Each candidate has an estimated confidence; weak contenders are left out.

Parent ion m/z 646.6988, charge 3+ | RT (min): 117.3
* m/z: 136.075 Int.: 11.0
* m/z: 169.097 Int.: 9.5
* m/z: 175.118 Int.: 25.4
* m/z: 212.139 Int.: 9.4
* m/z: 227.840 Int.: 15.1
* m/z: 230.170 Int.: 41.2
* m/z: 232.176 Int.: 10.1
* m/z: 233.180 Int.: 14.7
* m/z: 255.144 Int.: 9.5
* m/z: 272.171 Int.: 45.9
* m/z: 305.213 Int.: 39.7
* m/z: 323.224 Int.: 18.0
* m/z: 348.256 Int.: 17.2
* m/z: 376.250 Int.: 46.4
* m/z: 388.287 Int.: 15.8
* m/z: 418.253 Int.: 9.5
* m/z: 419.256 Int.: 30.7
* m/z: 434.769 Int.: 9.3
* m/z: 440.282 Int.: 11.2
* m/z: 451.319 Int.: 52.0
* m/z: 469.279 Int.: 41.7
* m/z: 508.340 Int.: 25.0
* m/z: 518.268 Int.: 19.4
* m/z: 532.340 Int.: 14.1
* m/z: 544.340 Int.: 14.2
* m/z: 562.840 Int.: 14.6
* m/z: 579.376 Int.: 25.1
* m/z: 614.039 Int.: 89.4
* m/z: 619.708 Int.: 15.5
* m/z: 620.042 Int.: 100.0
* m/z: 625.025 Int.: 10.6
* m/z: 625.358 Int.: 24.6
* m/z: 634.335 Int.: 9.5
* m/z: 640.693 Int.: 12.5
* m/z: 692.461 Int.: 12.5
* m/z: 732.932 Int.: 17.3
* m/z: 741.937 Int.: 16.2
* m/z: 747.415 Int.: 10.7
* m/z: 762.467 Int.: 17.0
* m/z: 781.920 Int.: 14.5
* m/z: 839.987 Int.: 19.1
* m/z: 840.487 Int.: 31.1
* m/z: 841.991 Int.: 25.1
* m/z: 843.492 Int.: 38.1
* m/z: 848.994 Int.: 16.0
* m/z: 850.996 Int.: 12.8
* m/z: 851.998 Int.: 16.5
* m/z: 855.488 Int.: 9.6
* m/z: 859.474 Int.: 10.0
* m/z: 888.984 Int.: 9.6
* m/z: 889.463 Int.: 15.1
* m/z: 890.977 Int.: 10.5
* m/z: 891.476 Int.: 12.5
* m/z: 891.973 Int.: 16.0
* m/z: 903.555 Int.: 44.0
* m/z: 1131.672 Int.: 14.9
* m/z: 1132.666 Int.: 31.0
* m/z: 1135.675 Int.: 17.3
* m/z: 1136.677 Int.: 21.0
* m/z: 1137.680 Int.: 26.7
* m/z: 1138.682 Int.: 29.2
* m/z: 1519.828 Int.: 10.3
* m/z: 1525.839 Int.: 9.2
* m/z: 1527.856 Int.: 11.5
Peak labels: 305.213 = tag ion, 348.256 = a1, 376.250 = b1, 434.769 = b6^2, 451.319 = y1, 469.279 = b7-H3PO4^2, 508.340 = y2, 518.268 = b7^2, 544.340 = b3, 579.376 = y3, 614.039 = parent-H3PO4^3, 640.693 = parent-H2O^3, 692.461 = y4, 732.932 = y12-H3PO4^2, 781.920 = y12^2, 903.555 = y6
Suggested sequence: (+304.21)-APAAPRS(+79.97)PNLAGK(+304.21) (confidence 99%)
Precursor mass error: +0.0 ppm; Cleavages seen: 8 of 12; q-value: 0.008; From protein: Microtubule cross-linking factor 1 (MTCL1, Q9Y4B5); Protein positions: 71-83; Taxon: Homo sapiens; Observed mass: 1937.075 Da; Cleavage: one end was not made by the enzyme

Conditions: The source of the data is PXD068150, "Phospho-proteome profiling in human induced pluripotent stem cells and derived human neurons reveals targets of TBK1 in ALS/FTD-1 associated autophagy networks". The biological material was derived from Homo sapiens. Sample conditions: method: TMTpro 18-plex, Orbitrap HCD MS2. Peptides were generated by digestion with trypsin. Peptides were fragmented with HCD.